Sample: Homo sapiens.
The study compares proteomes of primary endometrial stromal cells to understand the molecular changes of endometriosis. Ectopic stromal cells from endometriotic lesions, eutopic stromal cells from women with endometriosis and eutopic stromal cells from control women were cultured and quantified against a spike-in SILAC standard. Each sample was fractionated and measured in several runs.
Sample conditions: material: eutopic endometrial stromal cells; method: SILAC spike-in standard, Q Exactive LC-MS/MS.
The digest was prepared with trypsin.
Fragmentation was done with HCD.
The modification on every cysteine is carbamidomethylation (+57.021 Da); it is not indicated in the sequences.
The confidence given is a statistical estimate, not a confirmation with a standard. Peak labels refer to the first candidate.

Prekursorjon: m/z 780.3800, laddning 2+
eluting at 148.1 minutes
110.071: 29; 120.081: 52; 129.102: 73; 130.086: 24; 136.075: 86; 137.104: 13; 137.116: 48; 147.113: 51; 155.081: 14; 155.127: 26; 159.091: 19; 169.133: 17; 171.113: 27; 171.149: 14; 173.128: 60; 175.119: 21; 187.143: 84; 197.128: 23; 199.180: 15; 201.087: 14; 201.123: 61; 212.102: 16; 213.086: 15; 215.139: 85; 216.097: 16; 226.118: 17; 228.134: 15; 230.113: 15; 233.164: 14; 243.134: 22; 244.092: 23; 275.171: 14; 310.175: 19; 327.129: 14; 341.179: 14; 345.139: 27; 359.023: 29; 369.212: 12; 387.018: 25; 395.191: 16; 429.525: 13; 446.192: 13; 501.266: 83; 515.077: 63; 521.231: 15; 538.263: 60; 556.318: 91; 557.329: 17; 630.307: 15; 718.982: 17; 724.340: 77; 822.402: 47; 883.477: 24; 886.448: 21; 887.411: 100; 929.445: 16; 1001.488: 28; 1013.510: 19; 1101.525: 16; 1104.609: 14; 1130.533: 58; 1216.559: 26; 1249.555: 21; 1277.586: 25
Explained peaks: {"y(1)-H2O": 129.10, "y(1)-NH3": 130.09, "immonium Y": 136.08, "y(1)": 147.11, "immonium W": 159.09, "a(2)": 187.14, "b(2)-H2O": 197.13, "b(2)": 215.14, "y(2)": 310.18, "int(TQD-H2O)": 327.13, "int(TQD)": 345.14, "y(4)-NH3": 521.23, "y(4)": 538.26, "y(5)": 724.34, "y(6)": 887.41, "y(8)": 1101.53, "y(9)": 1216.56}
Suggested sequence: ITQDTLYWNNYK with an M+1 precursor - fairly confident
Molecular formula: C72H103N17O22
Monoisotopic mass: 1557.7464 Da
Matched intensity: 39%
Cleavages seen: 8 of 11
Source protein: U3 small nucleolar RNA-associated protein 15 homolog (UTP15, Q8TED0)
Residues: 19-30
Species: Homo sapiens
Neutral mass: 1558.745 Da (M+1 peak)
Residues the ladder does not order: I1-T2, T5-L6